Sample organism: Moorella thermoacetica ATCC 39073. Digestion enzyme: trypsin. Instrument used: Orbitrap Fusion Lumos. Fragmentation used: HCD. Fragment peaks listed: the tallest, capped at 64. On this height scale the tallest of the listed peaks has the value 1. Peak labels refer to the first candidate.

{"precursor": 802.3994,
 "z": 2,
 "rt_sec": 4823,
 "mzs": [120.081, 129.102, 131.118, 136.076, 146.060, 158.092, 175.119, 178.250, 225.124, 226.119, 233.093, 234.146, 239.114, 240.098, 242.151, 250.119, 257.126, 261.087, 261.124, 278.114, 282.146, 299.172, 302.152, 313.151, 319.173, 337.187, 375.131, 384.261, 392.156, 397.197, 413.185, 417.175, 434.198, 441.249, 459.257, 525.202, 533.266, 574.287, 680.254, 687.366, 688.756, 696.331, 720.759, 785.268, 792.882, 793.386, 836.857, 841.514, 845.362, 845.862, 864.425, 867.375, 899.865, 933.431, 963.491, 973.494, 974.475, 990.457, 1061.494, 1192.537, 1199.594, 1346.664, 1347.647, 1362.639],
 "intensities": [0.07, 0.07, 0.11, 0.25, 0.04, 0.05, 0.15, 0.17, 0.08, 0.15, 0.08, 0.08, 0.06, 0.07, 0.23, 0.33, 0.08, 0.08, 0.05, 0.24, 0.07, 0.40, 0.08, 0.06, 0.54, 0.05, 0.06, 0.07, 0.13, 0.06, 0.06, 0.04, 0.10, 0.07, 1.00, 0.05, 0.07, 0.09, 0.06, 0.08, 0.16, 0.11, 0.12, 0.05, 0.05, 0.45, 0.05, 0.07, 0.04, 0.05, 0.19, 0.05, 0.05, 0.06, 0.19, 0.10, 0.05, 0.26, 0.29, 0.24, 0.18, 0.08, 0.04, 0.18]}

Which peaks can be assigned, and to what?
129.10 = y1-H2O; 225.12 = b2-NH3; 226.12 = int(PQ); 234.15 = y2; 242.15 = b2; 282.15 = b3-NH3; 299.17 = b3; 302.15 = int(GLM); 313.15 = int(PQS); 375.13 = int(AGMD); 441.25 = y4-H2O; 459.26 = y4; 574.29 = y5; 687.37 = y6; 793.39 = precursor-H2O++; 933.43 = y8; 990.46 = y9; 1061.49 = y10; 1192.54 = y11; 1362.64 = y13

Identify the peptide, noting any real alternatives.
LQGLMAGMDLDPQSK - 0.99

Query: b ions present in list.
b2 and b3.

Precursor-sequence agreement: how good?
Compared with the calculated m/z (802.3946), the error amounts to +6.0 ppm.

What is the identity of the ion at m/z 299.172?
m/z 299.172: b3, the first 3 residues (LQG), charge 1+.